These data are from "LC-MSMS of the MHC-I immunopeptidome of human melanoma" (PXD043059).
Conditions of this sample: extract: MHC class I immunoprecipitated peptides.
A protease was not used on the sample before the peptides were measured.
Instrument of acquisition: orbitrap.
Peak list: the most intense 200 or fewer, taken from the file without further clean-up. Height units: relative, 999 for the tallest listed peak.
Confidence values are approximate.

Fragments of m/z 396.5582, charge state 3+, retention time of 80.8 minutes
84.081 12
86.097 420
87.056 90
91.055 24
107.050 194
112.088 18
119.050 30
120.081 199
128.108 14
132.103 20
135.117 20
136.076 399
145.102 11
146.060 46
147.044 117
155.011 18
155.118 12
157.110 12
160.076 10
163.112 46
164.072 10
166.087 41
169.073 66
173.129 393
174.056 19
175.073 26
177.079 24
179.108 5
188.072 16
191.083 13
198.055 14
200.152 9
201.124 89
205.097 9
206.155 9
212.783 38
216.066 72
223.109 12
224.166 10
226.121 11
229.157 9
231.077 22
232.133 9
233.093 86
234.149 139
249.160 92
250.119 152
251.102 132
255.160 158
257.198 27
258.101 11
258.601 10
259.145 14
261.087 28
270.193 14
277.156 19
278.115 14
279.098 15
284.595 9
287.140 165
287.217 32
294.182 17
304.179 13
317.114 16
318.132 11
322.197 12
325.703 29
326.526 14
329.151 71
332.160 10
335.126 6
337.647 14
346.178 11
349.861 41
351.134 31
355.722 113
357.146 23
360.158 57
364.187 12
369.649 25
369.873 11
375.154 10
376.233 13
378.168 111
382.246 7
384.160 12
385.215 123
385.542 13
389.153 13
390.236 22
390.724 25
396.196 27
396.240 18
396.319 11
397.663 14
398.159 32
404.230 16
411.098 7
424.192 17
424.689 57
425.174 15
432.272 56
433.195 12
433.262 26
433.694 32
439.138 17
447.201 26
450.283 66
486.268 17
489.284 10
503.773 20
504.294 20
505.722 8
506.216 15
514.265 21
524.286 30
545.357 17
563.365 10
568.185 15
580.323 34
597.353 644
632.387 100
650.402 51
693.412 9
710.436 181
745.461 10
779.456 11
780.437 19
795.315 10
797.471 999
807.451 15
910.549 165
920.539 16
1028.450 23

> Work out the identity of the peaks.
166.087 is y1; 294.182 is y2; 450.283 is y3; 597.353 is y4; 710.436 is y5; 355.722 is y5++; 797.471 is y6; 910.549 is y7; 278.115 is b2; 277.156 is y2-NH3; 432.272 is y3-H2O; 580.323 is y4-NH3; 693.412 is y5-NH3; 779.456 is y6-H2O; 780.437 is y6-NH3; 390.236 is y6-H2O++; 390.724 is y6-NH3++; 261.087 is b2-NH3; 87.056 is a1; 250.119 is a2; 173.129 is internal LS-CO; 201.124 is internal LS; 304.179 is internal FR; 346.178 is internal YLS-H2O; 364.187 is internal YLS; 504.294 is internal SIFR; 545.357 is internal IFRK; 84.081 is imm. K-NH3; 86.097 is imm. L/I; 112.088 is imm. R-NH3; 120.081 is imm. F; 136.076 is imm. Y

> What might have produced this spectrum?
NYLSIFRKF
Confidence: 99%
Runners-up: none in contention

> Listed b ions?
b2.

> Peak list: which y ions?
y1, y2, y3, y4, y5, y6 and y7.